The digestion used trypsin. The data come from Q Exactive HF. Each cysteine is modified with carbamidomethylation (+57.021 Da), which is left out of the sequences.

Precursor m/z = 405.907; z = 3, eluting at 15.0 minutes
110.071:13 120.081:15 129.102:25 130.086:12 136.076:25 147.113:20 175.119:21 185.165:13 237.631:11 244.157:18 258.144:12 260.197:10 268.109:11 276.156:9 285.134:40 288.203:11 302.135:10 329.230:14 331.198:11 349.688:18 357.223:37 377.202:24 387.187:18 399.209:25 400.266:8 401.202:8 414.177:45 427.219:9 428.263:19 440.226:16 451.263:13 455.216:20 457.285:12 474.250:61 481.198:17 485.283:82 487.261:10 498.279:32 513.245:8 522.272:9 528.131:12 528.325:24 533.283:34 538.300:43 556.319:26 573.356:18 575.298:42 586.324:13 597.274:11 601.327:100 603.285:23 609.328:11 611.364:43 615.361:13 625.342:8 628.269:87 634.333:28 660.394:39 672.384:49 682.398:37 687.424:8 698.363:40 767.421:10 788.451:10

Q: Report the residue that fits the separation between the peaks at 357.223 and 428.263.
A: Between the peaks lies a gap of 71.040, matching alanine (A), for which the residue mass is 71.037.

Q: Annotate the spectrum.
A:
* 147.113 = y1 +K
* 260.197 = y2 +I
* 573.356 = y5 +VDV
* 660.394 = y6 +S
* 788.451 = y8 +GA
* 357.223 = b3 +RSI
* 428.263 = b4 +A
* 485.283 = b5 +G
* 556.319 = b6 +A
* 129.102 = y1-H2O
* 130.086 = y1-NH3
* 625.342 = b7-H2O
* 329.230 = a3
* 400.266 = a4
* 457.285 = a5
* 528.325 = a6
* 258.144 = internal ASV
* 302.135 = internal SVD
* 401.202 = internal SVDV

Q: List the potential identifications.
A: RSIAGASVDVIK
Assignment confidence: 0.99